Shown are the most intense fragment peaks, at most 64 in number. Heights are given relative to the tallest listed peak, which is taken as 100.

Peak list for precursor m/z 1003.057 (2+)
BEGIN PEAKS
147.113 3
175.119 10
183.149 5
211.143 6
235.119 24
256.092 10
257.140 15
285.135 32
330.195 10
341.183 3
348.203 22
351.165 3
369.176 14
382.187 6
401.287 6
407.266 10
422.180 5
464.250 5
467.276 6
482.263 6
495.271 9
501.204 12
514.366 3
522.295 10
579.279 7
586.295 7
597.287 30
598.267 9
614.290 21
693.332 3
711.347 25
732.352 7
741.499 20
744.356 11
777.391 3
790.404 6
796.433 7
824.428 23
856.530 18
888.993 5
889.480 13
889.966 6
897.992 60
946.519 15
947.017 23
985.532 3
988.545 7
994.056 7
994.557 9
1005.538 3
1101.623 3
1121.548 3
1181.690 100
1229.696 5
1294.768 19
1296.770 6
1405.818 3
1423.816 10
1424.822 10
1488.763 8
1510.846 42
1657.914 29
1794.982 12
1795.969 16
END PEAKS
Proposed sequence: IPHFSELPLDDQVILLR
P(correct): 99%
Modified residues: none | Monoisotopic mass: 2004.1044 Da | Share of listed intensity explained: 71% | Backbone bonds with an ion: 12 of 16 | Source protein: Retinoic acid receptor RXR-alpha (RXRA, P19793) | Protein positions: 286-302 | Order not fixed by the main ion series: P8-D10, Q12-V13
Peak labels: y1 (175.119); a2 (183.149); b2 (211.143); internal PH (235.119); internal HF-28 (257.140); internal HF (285.135); b3-18 (330.195); b3 (348.203); internal PHF (382.187); y3 (401.287); a4 (467.276); b4 (495.271); y4 (514.366); b6-18 (693.332); b6 (711.347); y6 (741.499); a7 (796.433); b7 (824.428); y7 (856.530); y15-18(2+) (888.993); y15-17(2+) (889.480); y15(2+) (897.992); y16(2+) (946.519); y16(2+) M+1 (947.017); precursor-18(2+) (994.056); precursor-18(2+) M+1 (994.557); y10 (1181.690); y11 (1294.768); y12 (1423.816); y12 M+1 (1424.822); y13 (1510.846); y14 (1657.914); y15 (1794.982)

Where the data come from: Source species: Homo sapiens. Sample conditions: material: peripheral blood mononuclear cell nuclear extract; treatment: none (nuclear proteome); extract: nuclear extract, FASP digest; method: label-free, SAX fractionation; fraction: SAX pH 3. Digestion protease: trypsin. Fragmentation technique: HCD.